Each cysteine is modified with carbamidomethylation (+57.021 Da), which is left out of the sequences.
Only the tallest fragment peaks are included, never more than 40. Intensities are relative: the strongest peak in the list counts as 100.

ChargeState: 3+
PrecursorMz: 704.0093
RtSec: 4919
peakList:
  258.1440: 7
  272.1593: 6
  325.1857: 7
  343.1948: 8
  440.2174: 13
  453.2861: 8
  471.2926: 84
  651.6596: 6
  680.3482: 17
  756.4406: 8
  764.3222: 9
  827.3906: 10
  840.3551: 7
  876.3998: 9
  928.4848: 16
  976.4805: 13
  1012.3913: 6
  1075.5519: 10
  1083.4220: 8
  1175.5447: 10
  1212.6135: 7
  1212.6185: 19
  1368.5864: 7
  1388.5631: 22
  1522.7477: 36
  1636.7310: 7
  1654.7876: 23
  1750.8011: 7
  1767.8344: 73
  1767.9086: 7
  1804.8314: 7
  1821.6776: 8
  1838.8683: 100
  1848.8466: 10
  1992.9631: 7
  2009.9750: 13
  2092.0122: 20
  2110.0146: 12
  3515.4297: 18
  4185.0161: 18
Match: TGLANMYFHFGDWVPVQK, probability 99%
Modified residues: none
Cleavages seen: 11 of 17
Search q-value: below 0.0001
Neutral mass: 2109.006 Da
Peak annotations: 258.1440 y2-NH3 | 272.1593 b3 | 325.1857 b4-H2O | 343.1948 b4 | 440.2174 b5-NH3 | 471.2926 y4 | 680.3482 y11^2 | 756.4406 y6 | 827.3906 y13^2 | 928.4848 y8 | 976.4805 y16^2 | 1075.5519 y9 | 1212.6135 y10 | 1522.7477 y12 | 1750.8011 y14-NH3 | 1767.8344 y14 | 1838.8683 y15 | 2110.0146 precursor

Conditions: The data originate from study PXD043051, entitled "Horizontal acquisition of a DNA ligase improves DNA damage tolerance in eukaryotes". Organism of origin: Adineta vaga. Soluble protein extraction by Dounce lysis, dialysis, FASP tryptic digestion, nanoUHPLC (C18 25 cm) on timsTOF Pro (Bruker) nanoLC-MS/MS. The sample: material: whole animal soluble protein extract. Protease for the digest: trypsin. Instrument for these spectra: timsTOF Pro.